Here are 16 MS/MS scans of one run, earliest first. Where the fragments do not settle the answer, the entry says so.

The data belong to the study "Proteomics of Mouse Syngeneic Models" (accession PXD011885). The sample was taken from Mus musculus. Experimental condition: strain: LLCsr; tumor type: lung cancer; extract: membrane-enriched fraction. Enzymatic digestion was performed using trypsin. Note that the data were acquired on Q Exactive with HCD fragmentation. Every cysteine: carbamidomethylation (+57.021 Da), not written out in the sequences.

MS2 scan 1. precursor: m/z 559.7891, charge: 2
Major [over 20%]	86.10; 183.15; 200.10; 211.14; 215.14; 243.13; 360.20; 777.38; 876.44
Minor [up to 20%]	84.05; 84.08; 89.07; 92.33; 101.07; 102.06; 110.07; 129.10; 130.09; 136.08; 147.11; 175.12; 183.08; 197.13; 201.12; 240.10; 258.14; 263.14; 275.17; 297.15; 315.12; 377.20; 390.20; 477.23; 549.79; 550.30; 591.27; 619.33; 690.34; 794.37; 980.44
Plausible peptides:
- LEVSVNSDQK - 99%
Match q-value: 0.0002
Fragment ions: 84.05 Imm-E-H2O | 84.08 Imm-K-NH3 | 86.10 Imm-L/I | 101.07 Imm-Q | 102.06 Imm-E | 129.10 y1-H2O | 130.09 y1-NH3 | 147.11 y1 | 215.14 a2 | 243.13 b2 | 258.14 y2-NH3 | 275.17 y2 | 390.20 y3 | 477.23 y4 | 591.27 y5 | 690.34 y6 | 777.38 y7 | 876.44 y8

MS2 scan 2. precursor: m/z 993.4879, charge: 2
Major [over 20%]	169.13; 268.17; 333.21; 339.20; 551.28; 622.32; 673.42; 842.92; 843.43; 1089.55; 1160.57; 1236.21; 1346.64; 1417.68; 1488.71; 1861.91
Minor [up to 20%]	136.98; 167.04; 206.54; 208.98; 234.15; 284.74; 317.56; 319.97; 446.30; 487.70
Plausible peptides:
- EATPVAAGEAGDEDGAVIVSK - 99%
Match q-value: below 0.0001
Fragment ions: 234.15 y2 | 268.17 int. PVA | 333.21 y3 | 339.20 int. PVAA | 446.30 y4 | 551.28 b6-H2O | 622.32 b7-H2O | 673.42 y7 | 842.92 y18++ | 843.43 y18++ isotope | 1089.55 y11 | 1160.57 y12 | 1346.64 y14 | 1417.68 y15 | 1488.71 y16

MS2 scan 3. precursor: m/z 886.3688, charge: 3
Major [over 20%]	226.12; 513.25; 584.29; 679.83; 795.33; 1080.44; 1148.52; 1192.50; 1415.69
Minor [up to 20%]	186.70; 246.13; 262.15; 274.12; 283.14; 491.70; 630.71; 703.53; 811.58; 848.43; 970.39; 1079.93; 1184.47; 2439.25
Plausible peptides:
- ICPQGYTCCTSEMEENLANHSR - 60%
- another sequence or form - 40%
Fragment ions: 246.13 a2 | 262.15 y2 | 274.12 b2 | 283.14 int. PQG | 513.25 y4 | 584.29 y5 | 795.33 y20+++ | 1079.93 y18++ | 1080.44 y18++ isotope | 1192.50 y20++

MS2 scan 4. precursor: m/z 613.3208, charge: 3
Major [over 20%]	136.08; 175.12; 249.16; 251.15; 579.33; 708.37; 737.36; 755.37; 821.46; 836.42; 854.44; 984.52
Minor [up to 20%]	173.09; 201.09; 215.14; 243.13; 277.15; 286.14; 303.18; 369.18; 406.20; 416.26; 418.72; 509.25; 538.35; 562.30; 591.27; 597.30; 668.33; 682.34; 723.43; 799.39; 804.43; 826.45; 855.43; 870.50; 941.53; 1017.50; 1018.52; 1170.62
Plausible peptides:
- HLTGSTASVYLEYIQR - 99%
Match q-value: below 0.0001
Fragment ions: 136.08 Imm-Y | 173.09 int. TA | 175.12 y1 | 215.14 int. LT | 243.13 int. LE | 249.16 int. YL-CO | 251.15 b2 | 277.15 int. YL | 303.18 y2 | 369.18 b8-H2O++ | 406.20 int. YLE | 416.26 y3 | 418.72 b9-H2O++ | 509.25 b10++ | 562.30 y4-NH3 | 579.33 y4 | 597.30 b6 | 668.33 b7 | 708.37 y5 | 737.36 b8-H2O | 755.37 b8 | 804.43 y6-NH3 | 821.46 y6 | 826.45 a9 | 836.42 b9-H2O | 854.44 b9 | 984.52 y7 | 1017.50 b10 | 1170.62 y9

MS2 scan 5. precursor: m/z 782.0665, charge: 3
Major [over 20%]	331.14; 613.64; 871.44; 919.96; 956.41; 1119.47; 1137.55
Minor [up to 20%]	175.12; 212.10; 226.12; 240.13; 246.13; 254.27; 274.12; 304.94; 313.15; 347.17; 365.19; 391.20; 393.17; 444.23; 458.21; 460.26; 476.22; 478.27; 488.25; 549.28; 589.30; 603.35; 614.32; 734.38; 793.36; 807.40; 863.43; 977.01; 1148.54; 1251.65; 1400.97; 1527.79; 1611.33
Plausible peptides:
- AGTYLPQSYLIHEHMVITDR - 90%
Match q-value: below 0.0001
Fragment ions: 175.12 y1 | 212.10 b3-H2O | 226.12 int. PQ | 313.15 int. PQS | 391.20 y3 | 393.17 b4 | 488.25 b5-H2O | 589.30 int. PQSYL | 603.35 y5 | 734.38 y6 | 807.40 y13++ | 871.44 y7 | 919.96 y15++ | 1137.55 y9

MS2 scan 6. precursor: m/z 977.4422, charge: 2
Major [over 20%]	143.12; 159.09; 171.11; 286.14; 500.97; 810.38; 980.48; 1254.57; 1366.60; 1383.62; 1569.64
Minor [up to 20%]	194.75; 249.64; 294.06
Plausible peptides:
- GIDVDAENCAVCIENFK - 90%
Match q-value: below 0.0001
Fragment ions: 143.12 a2 | 171.11 b2 | 286.14 b3 | 810.38 y6 | 980.48 y8 | 1254.57 y10 | 1366.60 y11-NH3 | 1383.62 y11

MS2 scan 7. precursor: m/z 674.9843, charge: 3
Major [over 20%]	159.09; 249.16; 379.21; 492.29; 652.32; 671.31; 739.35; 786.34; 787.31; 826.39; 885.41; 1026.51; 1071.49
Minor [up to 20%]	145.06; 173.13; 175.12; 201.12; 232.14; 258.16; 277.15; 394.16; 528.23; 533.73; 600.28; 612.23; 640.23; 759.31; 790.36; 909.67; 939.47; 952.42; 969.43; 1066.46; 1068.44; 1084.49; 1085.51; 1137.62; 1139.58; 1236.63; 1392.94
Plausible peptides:
- SGDDGAHFPLSLSSCLFGR - 99%
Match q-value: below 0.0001
Fragment ions: 145.06 b2 | 173.13 int. LS-CO | 175.12 y1 | 201.12 int. LS | 232.14 y2 | 379.21 y3 | 394.16 b8++ | 492.29 y4 | 533.73 b11-H2O++ | 612.23 a7 | 640.23 b7 | 652.32 y5 | 739.35 y6 | 759.31 a8 | 787.31 b8 | 826.39 y7 | 939.47 y8 | 1026.51 y9 | 1066.46 b11-H2O | 1084.49 b11 | 1139.58 y10 | 1236.63 y11

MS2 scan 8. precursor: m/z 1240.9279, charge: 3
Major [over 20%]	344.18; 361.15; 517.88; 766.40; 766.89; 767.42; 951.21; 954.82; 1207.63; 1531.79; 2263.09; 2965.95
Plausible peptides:
- LETMQTAESESAMESHSLLNPNLQQGEGVLSSFR - 60%
- another sequence or form - 40%
Fragment ions: 344.18 b3 | 766.40 y14++ | 766.89 y14++ isotope | 1207.63 y11 | 1531.79 y14

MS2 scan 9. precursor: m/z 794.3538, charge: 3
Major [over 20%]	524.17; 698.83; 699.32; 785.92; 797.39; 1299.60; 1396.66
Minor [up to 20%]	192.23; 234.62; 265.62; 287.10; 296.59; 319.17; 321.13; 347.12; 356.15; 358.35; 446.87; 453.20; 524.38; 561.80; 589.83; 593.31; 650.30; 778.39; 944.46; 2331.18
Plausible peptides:
- ESYAFDGSQPPEEFGFSFSPR - 90%
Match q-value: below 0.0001
Fragment ions: 453.20 int. PPEE | 593.31 y5 | 650.30 y11++ | 698.83 y12++ | 797.39 y7 | 944.46 y8 | 1299.60 y11 | 1396.66 y12

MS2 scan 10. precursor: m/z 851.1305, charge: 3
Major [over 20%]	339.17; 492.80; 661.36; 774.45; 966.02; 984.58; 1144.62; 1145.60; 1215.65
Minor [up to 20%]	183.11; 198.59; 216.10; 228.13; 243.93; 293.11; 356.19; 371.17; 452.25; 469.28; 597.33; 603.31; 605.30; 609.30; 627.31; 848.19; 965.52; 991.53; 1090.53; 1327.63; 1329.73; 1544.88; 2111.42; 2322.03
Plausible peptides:
- QVQIQPNTVNTLACPLLSNLATR - 90%
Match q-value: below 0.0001
Fragment ions: 216.10 int. NT | 228.13 b2 | 339.17 b3-NH3 | 356.19 b3 | 371.17 int. CPL | 452.25 b4-NH3 | 469.28 b4 | 492.80 y9++ | 597.33 b5 | 627.31 int. PNTVNT | 661.36 y6 | 774.45 y7 | 984.58 y9 | 991.53 b9-NH3 | 1144.62 y10 | 1215.65 y11

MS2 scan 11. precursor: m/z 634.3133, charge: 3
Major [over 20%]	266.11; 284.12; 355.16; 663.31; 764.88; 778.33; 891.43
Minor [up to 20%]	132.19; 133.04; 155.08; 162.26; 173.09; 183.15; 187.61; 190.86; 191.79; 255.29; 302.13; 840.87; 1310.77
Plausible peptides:
- [Acetyl]-GTTAPGPICLLDLCDQK - 90%
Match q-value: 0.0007
Fragment ions: 133.04 Imm-C(cam) | 155.08 int. PG | 173.09 a2 | 284.12 b3-H2O | 302.13 b3 | 355.16 b4-H2O | 663.31 y5 | 764.88 y13++ | 778.33 y6 | 891.43 y7

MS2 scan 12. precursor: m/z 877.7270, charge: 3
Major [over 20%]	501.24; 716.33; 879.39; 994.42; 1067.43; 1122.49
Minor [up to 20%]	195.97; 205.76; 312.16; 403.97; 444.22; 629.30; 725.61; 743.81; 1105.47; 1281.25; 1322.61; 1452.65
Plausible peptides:
- CTVEYGEDLLESIQDYSQGGPDR - 90%
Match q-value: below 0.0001
Fragment ions: 444.22 y4 | 501.24 y5 | 629.30 y6 | 716.33 y7 | 879.39 y8 | 994.42 y9 | 1067.43 b9 | 1105.47 y10-NH3 | 1122.49 y10 | 1322.61 y12

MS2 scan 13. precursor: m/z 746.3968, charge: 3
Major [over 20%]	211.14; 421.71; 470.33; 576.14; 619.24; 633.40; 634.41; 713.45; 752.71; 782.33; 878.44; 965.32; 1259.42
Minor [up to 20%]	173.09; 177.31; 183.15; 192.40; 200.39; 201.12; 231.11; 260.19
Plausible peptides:
- QFSGPDPLSSTSSSLLYPLIK - 60%
- another sequence or form - 40%
Fragment ions: 260.19 y2 | 470.33 y4 | 633.40 y5

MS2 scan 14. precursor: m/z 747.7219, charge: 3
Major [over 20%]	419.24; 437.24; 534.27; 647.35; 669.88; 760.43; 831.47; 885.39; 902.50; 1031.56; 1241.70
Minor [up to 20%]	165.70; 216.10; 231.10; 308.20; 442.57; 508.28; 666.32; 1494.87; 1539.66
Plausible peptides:
- LSQTDEGATPPIEAALLDFPR - 90%
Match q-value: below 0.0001
Fragment ions: 216.10 int. SQ | 308.20 int. PPI | 419.24 y3 | 437.24 int. PPIE | 508.28 int. PPIEA | 534.27 y4 | 647.35 y5 | 669.88 y12++ | 760.43 y6 | 831.47 y7 | 885.39 b9-H2O | 902.50 y8 | 1031.56 y9 | 1241.70 y11

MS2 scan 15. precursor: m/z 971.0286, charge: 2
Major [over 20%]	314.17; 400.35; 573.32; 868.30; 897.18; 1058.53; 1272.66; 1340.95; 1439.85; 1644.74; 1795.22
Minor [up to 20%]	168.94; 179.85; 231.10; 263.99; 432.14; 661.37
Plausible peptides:
- EAIILETLQEDLPEISK - 90%
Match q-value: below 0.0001
Fragment ions: 231.10 int. ET | 314.17 b3 | 573.32 y5 | 1058.53 y9 | 1272.66 y11

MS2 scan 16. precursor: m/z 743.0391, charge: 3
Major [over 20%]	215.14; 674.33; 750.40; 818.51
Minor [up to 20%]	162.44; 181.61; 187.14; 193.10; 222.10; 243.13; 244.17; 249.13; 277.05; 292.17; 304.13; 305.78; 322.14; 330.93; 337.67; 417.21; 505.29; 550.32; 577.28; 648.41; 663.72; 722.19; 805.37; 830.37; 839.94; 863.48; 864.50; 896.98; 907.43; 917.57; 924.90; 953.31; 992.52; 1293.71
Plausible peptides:
- ELPPELLAEIESTMPLCER - 90%
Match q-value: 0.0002
Fragment ions: 215.14 a2 | 243.13 b2 | 337.67 y5++ | 550.32 int. PPELL | 577.28 y4 | 674.33 y5 | 805.37 y6 | 863.48 b8 | 992.52 b9